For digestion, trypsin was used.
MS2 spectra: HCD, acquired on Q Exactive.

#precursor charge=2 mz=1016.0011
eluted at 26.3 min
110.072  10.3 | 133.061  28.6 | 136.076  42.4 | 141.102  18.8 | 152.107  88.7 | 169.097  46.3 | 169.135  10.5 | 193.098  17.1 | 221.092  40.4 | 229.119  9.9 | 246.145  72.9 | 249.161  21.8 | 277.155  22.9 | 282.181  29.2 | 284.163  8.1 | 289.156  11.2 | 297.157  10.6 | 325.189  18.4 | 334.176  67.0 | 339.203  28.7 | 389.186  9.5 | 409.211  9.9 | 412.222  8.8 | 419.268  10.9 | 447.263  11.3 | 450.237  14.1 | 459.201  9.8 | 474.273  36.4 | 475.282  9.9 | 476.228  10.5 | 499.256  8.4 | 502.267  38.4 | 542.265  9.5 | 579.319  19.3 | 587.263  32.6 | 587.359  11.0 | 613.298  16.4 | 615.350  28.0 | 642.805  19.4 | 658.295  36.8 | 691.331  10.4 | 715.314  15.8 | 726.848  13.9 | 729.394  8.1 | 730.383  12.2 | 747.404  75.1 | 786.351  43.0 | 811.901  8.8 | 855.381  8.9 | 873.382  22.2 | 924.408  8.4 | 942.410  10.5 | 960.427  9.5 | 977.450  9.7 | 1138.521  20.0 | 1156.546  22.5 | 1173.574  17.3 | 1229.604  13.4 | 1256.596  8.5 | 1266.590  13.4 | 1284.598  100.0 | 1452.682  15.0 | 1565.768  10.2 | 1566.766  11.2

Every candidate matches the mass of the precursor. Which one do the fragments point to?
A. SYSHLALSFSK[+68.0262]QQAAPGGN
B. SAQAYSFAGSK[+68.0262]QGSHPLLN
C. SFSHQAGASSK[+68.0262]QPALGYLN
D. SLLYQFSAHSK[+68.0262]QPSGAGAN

C
Looking at matched b and y ions, we get 1 for A, 2 for B, 20 for C and 2 for D.

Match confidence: 99%
Explained peaks:
110.072,imm(H)
133.061,y1
136.076,imm(Y)
141.102,int(PA-CO)
169.097,int(PA)
193.098,int(GY-CO)
221.092,int(GY)
229.119,y2-NH3
246.145,y2
249.161,int(YL-CO)
277.155,int(YL)
282.181,int(PAL)
284.163,int(SK[+68.0262])
297.157,int(QPA)
325.189,int(K[+68.0262]Q)
334.176,int(LGY)
339.203,int(PALG)
409.211,y3
412.222,int(SK[+68.0262]Q)
447.263,int(LGYL)
459.201,b4
502.267,int(PALGY)
579.319,y5
587.263,b5
615.350,int(PALGYL)
642.805,b12²⁺
658.295,b6
691.331,b13²⁺
715.314,b7
726.848,b14²⁺
730.383,y7-NH3
747.404,y7
786.351,b8
811.901,b16²⁺
855.381,b9-H2O
873.382,b9
942.410,b10-H2O
960.427,b10
1138.521,b11-H2O
1156.546,b11
1256.596,a12
1266.590,b12-H2O
1284.598,b12
1452.682,b14
1565.768,b15
1566.766,b15 13C